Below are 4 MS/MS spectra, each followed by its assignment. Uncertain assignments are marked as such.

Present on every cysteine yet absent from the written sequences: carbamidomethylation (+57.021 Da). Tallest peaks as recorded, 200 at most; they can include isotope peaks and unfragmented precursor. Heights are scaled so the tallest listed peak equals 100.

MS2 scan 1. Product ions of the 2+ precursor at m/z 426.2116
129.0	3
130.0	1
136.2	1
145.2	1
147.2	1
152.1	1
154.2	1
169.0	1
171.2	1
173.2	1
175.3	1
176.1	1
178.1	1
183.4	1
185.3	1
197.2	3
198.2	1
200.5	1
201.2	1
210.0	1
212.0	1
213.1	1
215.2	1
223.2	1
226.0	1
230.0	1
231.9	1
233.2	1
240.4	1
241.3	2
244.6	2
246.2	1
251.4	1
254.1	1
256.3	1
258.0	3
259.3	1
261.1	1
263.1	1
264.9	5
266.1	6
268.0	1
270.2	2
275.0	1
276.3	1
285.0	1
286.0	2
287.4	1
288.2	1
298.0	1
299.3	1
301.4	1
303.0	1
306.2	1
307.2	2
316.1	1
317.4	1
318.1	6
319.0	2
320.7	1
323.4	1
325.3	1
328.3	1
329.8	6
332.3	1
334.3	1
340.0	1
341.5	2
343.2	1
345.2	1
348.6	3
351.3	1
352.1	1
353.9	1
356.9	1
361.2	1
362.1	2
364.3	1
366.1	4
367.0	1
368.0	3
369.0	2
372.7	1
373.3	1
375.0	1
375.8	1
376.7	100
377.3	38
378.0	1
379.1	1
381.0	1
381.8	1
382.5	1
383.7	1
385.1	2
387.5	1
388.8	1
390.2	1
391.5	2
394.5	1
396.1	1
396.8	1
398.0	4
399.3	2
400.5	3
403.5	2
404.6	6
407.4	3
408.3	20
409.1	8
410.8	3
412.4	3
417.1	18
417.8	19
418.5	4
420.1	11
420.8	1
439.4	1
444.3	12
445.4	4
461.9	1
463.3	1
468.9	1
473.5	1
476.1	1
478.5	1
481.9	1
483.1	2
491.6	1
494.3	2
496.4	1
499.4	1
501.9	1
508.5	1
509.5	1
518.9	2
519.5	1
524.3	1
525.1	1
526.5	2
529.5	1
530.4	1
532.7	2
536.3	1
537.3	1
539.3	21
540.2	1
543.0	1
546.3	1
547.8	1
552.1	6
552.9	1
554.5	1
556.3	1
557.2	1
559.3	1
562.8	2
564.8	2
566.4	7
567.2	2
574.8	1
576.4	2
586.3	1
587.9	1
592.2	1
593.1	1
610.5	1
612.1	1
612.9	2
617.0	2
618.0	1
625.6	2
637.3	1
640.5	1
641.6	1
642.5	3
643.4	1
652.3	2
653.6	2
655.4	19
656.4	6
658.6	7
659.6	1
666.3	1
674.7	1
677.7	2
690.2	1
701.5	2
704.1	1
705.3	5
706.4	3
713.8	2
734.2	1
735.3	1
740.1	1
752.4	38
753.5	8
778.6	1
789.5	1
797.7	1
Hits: no reliable match

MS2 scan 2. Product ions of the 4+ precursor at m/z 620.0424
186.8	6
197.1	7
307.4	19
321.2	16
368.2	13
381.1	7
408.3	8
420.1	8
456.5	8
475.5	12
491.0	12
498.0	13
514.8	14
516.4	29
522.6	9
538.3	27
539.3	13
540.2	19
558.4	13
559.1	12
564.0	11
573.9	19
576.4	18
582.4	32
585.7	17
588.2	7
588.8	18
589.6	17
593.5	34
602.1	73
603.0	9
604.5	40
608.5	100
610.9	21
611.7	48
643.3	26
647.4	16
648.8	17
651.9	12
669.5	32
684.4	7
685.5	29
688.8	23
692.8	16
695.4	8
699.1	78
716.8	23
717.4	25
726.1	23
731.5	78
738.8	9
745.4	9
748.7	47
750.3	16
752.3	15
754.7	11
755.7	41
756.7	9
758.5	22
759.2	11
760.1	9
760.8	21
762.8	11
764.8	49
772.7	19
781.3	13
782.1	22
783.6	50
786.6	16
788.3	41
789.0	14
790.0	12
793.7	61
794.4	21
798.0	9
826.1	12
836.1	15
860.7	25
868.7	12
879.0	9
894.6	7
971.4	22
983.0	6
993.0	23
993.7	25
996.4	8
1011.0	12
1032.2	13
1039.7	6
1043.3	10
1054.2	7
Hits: none found

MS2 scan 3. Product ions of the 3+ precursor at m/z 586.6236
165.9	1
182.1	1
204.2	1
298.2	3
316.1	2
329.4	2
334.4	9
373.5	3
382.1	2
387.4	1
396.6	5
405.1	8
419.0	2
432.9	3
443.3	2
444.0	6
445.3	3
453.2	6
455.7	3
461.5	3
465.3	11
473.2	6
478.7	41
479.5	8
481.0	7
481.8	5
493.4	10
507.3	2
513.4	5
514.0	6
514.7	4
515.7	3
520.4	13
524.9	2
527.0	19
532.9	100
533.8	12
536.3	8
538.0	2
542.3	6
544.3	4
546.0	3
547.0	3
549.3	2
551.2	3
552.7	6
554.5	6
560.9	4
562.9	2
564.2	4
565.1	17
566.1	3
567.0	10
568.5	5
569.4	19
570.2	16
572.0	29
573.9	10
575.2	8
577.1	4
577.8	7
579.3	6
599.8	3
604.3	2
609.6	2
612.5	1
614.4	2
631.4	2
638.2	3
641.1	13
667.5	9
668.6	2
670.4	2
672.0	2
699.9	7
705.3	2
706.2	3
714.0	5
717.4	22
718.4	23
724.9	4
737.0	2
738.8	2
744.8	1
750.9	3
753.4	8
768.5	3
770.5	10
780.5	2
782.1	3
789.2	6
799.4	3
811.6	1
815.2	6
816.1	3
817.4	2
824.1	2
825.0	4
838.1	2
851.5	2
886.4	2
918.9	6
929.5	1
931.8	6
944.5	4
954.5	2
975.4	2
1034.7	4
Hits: no reliable match

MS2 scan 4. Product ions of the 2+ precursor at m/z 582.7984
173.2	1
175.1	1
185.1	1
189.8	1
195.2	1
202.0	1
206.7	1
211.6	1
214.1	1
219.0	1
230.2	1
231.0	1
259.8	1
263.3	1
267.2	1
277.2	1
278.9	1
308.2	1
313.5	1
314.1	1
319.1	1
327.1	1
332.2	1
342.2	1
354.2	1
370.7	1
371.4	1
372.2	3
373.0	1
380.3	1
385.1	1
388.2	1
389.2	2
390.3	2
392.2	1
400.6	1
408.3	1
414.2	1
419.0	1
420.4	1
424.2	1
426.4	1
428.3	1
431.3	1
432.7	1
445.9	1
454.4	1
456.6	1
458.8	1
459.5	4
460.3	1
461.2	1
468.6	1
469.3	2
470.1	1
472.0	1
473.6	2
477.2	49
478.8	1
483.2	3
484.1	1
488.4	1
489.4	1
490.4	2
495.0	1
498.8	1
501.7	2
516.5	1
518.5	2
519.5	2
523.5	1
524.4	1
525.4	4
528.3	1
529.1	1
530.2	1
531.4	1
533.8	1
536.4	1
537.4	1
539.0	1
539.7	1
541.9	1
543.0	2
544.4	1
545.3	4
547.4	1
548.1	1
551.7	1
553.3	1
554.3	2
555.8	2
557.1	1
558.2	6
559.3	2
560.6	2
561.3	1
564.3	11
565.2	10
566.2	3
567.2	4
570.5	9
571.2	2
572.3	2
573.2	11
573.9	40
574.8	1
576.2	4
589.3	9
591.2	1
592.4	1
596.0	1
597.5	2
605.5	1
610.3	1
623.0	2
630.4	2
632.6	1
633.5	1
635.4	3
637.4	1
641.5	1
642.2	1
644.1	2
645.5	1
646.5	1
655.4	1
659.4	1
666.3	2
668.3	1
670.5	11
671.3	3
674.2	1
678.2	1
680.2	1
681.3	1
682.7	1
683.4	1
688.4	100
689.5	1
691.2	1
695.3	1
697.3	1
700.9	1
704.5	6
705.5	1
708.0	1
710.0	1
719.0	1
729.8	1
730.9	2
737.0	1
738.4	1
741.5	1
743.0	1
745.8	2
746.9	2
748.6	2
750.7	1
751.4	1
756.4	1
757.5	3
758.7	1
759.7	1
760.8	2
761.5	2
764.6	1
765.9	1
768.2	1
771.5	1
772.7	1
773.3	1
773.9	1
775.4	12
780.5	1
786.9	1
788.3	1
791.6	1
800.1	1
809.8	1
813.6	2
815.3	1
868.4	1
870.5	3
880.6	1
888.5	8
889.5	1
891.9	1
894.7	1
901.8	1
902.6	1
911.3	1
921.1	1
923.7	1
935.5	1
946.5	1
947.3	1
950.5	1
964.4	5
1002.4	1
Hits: no reliable match

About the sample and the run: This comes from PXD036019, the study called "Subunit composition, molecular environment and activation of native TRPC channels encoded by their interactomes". Organisms in this study: Mus musculus and Rattus norvegicus. The digesting enzyme was trypsin. Expect fragment mass errors of up to 0.5 m/z.